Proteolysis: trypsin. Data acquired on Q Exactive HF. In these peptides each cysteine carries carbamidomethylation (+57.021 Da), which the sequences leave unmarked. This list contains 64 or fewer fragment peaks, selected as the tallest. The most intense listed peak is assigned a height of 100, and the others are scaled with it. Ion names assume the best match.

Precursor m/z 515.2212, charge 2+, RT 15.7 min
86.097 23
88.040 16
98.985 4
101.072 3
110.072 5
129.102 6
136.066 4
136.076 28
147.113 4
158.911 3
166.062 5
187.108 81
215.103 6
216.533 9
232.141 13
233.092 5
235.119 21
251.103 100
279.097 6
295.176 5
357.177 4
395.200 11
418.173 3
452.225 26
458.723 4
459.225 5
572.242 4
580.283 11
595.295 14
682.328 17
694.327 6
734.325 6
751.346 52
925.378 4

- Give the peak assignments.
  y_2 232.14, y_3 395.20, y_4 452.23, y_5 580.28, y_6 694.33, y_7 751.35, b_2 279.10, y_7-NH3 734.33, a_1 88.04, a_2 251.10, Q immonium 101.07, Y immonium 136.08

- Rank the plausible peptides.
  {"DYGNQGYGR": "confident"}

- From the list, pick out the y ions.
  y2, y3, y4, y5, y6 and y7.

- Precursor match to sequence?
  Theory gives m/z 515.2229; the error is then -3.2 ppm.

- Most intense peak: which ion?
  The ion a_2 accounts for m/z 251.103: the first 2 residues (DY), charge 1+, minus CO.